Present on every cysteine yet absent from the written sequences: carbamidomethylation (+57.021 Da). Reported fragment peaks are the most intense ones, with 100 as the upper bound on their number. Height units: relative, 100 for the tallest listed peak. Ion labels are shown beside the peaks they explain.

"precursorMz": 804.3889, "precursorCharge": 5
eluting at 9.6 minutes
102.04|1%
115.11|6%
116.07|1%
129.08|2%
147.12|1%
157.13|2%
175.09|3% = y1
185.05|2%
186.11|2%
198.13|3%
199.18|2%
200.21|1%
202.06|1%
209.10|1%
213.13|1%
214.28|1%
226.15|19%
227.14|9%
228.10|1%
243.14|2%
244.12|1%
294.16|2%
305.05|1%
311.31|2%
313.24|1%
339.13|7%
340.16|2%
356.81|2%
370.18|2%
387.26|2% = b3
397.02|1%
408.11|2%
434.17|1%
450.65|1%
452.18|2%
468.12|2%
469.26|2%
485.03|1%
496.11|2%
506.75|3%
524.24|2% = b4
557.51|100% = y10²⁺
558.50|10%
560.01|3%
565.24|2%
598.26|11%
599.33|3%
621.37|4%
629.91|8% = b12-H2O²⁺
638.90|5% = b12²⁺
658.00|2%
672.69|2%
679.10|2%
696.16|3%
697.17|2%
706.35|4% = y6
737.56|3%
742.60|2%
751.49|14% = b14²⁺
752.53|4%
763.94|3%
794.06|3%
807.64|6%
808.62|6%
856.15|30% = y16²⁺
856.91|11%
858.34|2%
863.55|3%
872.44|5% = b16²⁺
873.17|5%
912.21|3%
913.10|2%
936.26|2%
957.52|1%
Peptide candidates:
  CPEHLTDHGAASPQLEPEPQIPSGQLDPGPRPPSYSR, 99%
Monoisotopic mass: 4016.9075 Da | Matched intensity: 47%

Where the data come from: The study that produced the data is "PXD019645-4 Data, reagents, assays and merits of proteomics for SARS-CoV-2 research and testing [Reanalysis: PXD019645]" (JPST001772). Proteolysis was carried out with trypsin. Spectra were acquired on Orbitrap Fusion Lumos. Fragment tolerance: 0.5 m/z.